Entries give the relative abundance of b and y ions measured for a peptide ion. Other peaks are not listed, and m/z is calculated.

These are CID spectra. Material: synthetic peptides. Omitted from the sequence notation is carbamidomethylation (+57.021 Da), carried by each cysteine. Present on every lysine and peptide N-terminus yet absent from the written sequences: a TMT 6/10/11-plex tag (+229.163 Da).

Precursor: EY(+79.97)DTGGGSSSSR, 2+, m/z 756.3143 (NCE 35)
262.151=0.07 y2; 349.183=0.02 y3; 359.213=0.04 b1
398.183=0.01 y9(2+); 436.215=0.02 y4; 455.697=0.01 y10(2+)
523.247=0.03 y5; 577.211=0.02 y11(2+); 580.269=0.04 y6
602.242=0.06 b2; 637.290=0.12 y7; 694.311=0.16 y8
717.269=1.00 b3; 795.359=0.44 y9; 818.317=0.03 b4
875.339=0.03 b5; 910.386=0.02 y10; 932.360=0.06 b6
989.381=0.05 b7; 1076.413=0.02 b8; 1153.416=0.05 y11
1163.446=0.01 b9; 1250.478=0.07 b10; 1337.510=0.03 b11

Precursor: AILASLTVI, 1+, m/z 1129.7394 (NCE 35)
414.291=0.10 b2; 527.375=0.16 b3; 598.413=0.25 b4
685.445=0.32 b5; 798.529=0.41 b6; 899.576=0.92 b7
998.645=1.00 b8

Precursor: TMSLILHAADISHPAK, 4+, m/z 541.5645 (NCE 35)
272.686=0.61 y3(2+); 331.218=0.02 b1; 332.861=0.08 y7(3+)
341.216=0.12 y4(2+); 376.276=0.53 y1; 384.732=0.03 y5(2+)
425.905=0.66 y10(3+); 441.274=0.61 y6(2+); 447.313=0.39 y2
462.258=0.02 b2; 463.600=0.25 y11(3+); 498.787=0.09 y7(2+)
501.294=0.05 y12(3+); 513.304=0.52 b7(2+); 534.306=0.15 y8(2+)
544.366=0.31 y3; 549.290=0.25 b3; 568.000=0.03 y14(3+)
569.825=0.57 y9(2+); 572.982=0.02 b14(3+); 584.341=0.09 b9(2+)
596.661=0.07 b15(3+); 611.680=0.02 y15(3+); 638.354=0.88 y10(2+)
641.855=1.00 b10(2+); 662.374=0.31 b4; 681.424=0.03 y4
694.896=0.15 y11(2+); 698.397=0.23 b11(2+); 741.913=0.48 b12(2+)
751.438=0.02 y12(2+); 768.457=0.04 y5; 775.459=0.44 b5
810.443=0.30 b13(2+); 881.541=0.01 y6; 888.543=0.47 b6
996.568=0.01 y7; 1025.602=0.01 b7; 1067.605=0.01 y8

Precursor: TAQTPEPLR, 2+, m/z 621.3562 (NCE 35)
175.119=0.03 y1; 331.218=0.12 b1; 385.256=0.64 y3
402.255=0.10 b2; 514.298=0.01 y4; 530.314=0.22 b3
611.351=0.21 y5; 631.361=0.25 b4; 712.399=0.12 y6
840.457=0.10 y7; 857.457=1.00 b6; 911.495=0.21 y8
954.509=0.02 b7; 1067.593=0.24 b8

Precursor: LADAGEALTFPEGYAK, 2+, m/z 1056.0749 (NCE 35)
343.254=0.05 b1; 376.276=0.07 y1; 414.291=0.06 b2
447.313=0.08 y2; 529.318=0.48 b3; 600.355=0.09 b4
610.376=0.04 y3; 657.377=0.09 b5; 667.398=0.26 y4
786.419=0.36 b6; 796.440=0.04 y5; 857.457=0.42 b7
893.493=1.00 y6; 970.541=0.39 b8; 1040.561=0.17 y7
1071.588=0.22 b9; 1141.609=0.40 y8; 1218.657=0.19 b10
1254.693=0.21 y9; 1325.730=0.24 y10; 1444.752=0.09 b12
1454.773=0.04 y11; 1501.774=0.02 b13; 1511.794=0.12 y12
1582.831=0.32 y13; 1664.837=0.04 b14; 1697.858=0.06 y14
1735.874=0.04 b15; 1768.896=0.07 y15

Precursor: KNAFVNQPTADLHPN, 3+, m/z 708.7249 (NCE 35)
230.114=0.08 y2; 367.172=0.01 y3; 386.758=0.03 b3(2+)
432.714=0.01 y8(2+); 460.292=0.05 b4(2+); 480.257=0.10 y4
509.826=0.05 b5(2+); 566.848=0.09 b6(2+); 587.428=0.02 b1
595.283=0.04 y5; 603.299=0.02 y11(2+); 630.877=0.40 b7(2+)
666.321=0.04 y6; 676.833=0.09 y12(2+); 679.403=0.03 b8(2+)
701.471=0.05 b2; 729.927=0.02 b9(2+); 765.446=0.01 b10(2+)
767.368=0.01 y7; 772.508=0.02 b3; 822.959=1.00 b11(2+)
864.421=0.09 y8; 879.501=0.51 b12(2+); 919.577=0.01 b4
948.031=0.41 b13(2+); 1018.645=0.01 b5; 1106.522=0.02 y10
1260.746=0.03 b7

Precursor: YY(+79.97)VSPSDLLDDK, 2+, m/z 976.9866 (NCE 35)
376.276=0.83 y1; 393.234=0.16 b1; 474.266=0.01 y6(2+)
491.303=0.74 y2; 606.330=0.25 y3; 636.263=0.24 b2
659.359=0.01 y10(2+); 719.414=0.15 y4; 735.332=0.40 b3
822.364=0.23 b4; 832.498=1.00 y5; 919.416=0.18 b5
947.525=0.20 y6; 1006.448=0.04 b6; 1034.557=0.09 y7
1121.475=0.92 b7; 1131.609=0.65 y8; 1218.641=0.51 y9
1234.559=0.14 b8; 1317.710=0.20 y10; 1347.644=0.21 b9
1462.670=0.68 b10; 1560.740=0.15 y11; 1577.697=0.60 b11

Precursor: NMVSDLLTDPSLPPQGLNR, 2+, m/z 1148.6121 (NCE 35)
344.213=0.01 b1; 475.254=0.03 b2; 574.322=0.04 b3
661.354=0.02 b4; 684.379=0.01 y6; 776.381=0.18 b5
781.432=0.24 y7; 861.955=0.01 y16(2+); 889.465=0.09 b6
894.516=0.01 y8; 1002.549=0.09 b7; 1078.600=1.00 y10
1103.597=0.05 b8; 1193.627=0.03 y11; 1218.624=0.68 b9
1294.675=0.04 y12; 1402.708=0.02 b11; 1407.759=0.02 y13
1515.793=0.06 b12; 1520.843=0.06 y14; 1722.902=0.02 y16

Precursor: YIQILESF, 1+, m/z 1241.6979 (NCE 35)
393.234=0.08 b1; 506.318=0.13 b2; 634.376=0.49 b3
747.460=0.56 b4; 849.472=0.01 y7; 860.544=0.58 b5
989.587=1.00 b6; 1076.619=0.71 b7

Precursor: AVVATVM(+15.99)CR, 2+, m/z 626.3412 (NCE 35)
301.207=1.00 b1; 400.276=1.00 b2; 499.344=1.00 b3
570.381=0.50 b4; 581.253=0.50 y4; 753.338=1.00 y6
852.407=1.00 y7; 917.533=0.50 b7; 951.475=1.00 y8